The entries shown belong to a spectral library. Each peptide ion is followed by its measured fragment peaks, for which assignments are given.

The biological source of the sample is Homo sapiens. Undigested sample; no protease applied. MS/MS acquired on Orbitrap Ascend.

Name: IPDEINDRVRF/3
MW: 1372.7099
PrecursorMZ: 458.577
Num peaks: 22
110.071 10
185.092 12 internal PD-CO
213.087 12 internal PD
221.084 13
239.154 23
289.182 19 y4^2+
342.130 13 internal PDE
387.180 12
405.191 13
577.357 12 y4
789.400 21 y6-NH3
901.486 50
919.512 36 y7
1016.512 56
1030.543 17 y8-H2O
1048.554 202 y8
1095.548 14
1113.564 177
1146.548 23 y9-NH3
1163.581 387 y9
1243.613 35 y10-NH3
1260.634 999 y10
Posterior probability: 99%

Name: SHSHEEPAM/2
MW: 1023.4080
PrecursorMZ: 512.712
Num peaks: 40
110.071 15 imm. H
112.050 15
120.962 12
120.977 12
120.984 19
120.991 19
120.998 26
121.006 26
121.013 37
121.020 46
121.045 49
121.052 35
121.059 36
121.067 30
121.074 21
121.081 20
129.102 24
135.035 23
157.108 15
169.097 17
185.447 12
225.098 31 b2
227.103 18
318.148 45 y3
354.139 25 b6^2+
393.663 15 b7-H2O^2+
393.758 15
402.668 124 b7^2+
438.186 43 b8^2+
503.792 28
528.779 16
578.232 22 b5
707.272 95 b6
792.421 35
806.445 83
875.366 39 b8
877.520 71
905.515 209
1007.560 62
1024.572 999
Posterior probability: 99%

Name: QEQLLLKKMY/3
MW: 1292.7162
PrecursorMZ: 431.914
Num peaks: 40
129.102 649
136.076 465 imm. Y
165.055 238
182.081 297 y1
195.077 208
199.181 186
213.087 170
240.098 168 b2-H2O
241.082 270 b2-NH3
242.186 128 internal LK
257.197 150 internal KK
313.122 122 y2
361.165 107
368.157 334 b3-H2O
369.140 528 b3-NH3
388.239 108 internal KKM
389.098 167
419.193 114
441.217 298 y3
481.241 392 b4-H2O
482.223 132 b4-NH3
501.325 181 internal LKKM
509.810 148
569.312 519 y4
594.325 177 b5-H2O
682.396 701 y5
687.024 160
795.479 615 y6
908.559 317 y7
963.594 136 b8-H2O
1019.597 983 y8-NH3
1036.622 150 y8
1076.629 123
1094.638 111 b9-H2O
1112.649 236 b9
1130.627 497
1147.655 124 y9-H2O
1241.658 353
1275.713 999
1276.693 149
Posterior probability: 99%